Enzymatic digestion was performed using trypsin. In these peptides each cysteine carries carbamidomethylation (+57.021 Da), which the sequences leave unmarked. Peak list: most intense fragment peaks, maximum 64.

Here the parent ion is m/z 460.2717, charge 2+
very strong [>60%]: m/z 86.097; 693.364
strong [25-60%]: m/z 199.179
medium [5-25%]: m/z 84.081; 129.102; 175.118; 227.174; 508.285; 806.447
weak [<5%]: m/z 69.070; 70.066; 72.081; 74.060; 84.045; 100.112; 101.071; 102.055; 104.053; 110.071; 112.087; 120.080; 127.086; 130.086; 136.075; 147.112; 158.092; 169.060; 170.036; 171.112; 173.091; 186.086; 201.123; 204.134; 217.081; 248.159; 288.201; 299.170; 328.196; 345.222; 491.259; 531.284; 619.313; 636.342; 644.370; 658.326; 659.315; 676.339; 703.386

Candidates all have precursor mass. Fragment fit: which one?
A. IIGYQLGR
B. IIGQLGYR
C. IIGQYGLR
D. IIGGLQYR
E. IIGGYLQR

It is C, IIGQYGLR. Matched b and y fragment ions: 6 for A, 6 for B, 8 for C, 5 for D and 5 for E.

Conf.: confident
Ions assigned: [(84.05, "immonium Q-NH3"), (86.10, "immonium L/I"), (101.07, "immonium Q"), (112.09, "immonium R-NH3"), (136.08, "immonium Y"), (158.09, "y1-NH3"), (171.11, "int. IG"), (175.12, "y1"), (186.09, "int. GQ"), (199.18, "a2"), (227.17, "b2"), (288.20, "y2"), (299.17, "int. IGQ"), (328.20, "y3-NH3"), (345.22, "y3"), (491.26, "y4-NH3"), (508.29, "y4"), (619.31, "y5-NH3"), (636.34, "y5"), (676.34, "y6-NH3"), (693.36, "y6"), (806.45, "y7")]